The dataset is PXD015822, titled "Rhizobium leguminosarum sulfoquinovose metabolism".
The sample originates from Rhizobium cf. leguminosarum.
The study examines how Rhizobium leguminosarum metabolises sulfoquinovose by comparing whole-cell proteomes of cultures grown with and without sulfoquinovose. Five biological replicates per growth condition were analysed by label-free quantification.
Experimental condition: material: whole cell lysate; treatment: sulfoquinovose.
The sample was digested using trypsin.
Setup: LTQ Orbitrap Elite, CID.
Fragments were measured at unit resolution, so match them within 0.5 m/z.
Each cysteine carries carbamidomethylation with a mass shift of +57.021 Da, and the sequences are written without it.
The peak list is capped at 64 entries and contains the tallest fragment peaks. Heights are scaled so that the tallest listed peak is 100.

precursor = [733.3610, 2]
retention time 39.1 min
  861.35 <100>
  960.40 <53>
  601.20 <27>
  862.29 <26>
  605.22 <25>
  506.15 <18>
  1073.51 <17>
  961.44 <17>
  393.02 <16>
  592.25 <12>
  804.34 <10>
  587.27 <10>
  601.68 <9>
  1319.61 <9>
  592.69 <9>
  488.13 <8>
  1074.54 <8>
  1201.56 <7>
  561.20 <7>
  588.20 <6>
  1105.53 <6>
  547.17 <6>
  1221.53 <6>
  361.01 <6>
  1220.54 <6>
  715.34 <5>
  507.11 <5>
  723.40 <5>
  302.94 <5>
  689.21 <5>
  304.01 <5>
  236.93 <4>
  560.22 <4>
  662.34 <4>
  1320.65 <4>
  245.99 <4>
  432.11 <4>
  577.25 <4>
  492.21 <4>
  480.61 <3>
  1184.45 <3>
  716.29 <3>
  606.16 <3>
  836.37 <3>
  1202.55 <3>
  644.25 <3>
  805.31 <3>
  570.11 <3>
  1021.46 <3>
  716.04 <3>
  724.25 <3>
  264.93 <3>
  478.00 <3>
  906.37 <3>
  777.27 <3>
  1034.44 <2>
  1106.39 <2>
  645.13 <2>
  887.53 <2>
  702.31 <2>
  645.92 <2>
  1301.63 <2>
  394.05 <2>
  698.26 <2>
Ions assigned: 432.11 is y4, 561.20 is y5 +E, 689.21 is y6 +Q, 804.34 is y7 +D, 861.35 is y8 +G, 960.40 is y9 +V, 1073.51 is y10 +I, 1201.56 is y11 +Q, 601.20 is y11++, 264.93 is b2 +TY, 393.02 is b3 +Q, 506.15 is b4 +I, 605.22 is b5 +V, 662.34 is b6 +G, 777.27 is b7 +D, 1034.44 is b9 +QE, 1105.53 is b10 +A, 1220.54 is b11 +D, 1319.61 is b12 +V, 1184.45 is y11-NH3, 592.25 is y11-H2O++, 488.13 is b4-H2O, 587.27 is b5-H2O, 644.25 is b6-H2O, 1301.63 is b12-H2O, 577.25 is a5, 394.05 is b3 M+1, 507.11 is b4 M+1, 606.16 is b5 M+1, 805.31 is y7 M+1, 862.29 is y8 M+1, 961.44 is y9 M+1, 1074.54 is y10 M+1, 1106.39 is b10 M+1, 1320.65 is b12 M+1
Suggested sequence: TYQIVGDQEADVK
Assignment confidence: 0.99
Other candidates: none
Mods: none; Formula: C63H100N16O24; Monoisotopic mass: 1464.7096 Da; Backbone bonds with an ion: 11 of 12; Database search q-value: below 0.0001; Observed mass: 1464.707 Da; Residues whose order the peaks leave open: T1-Y2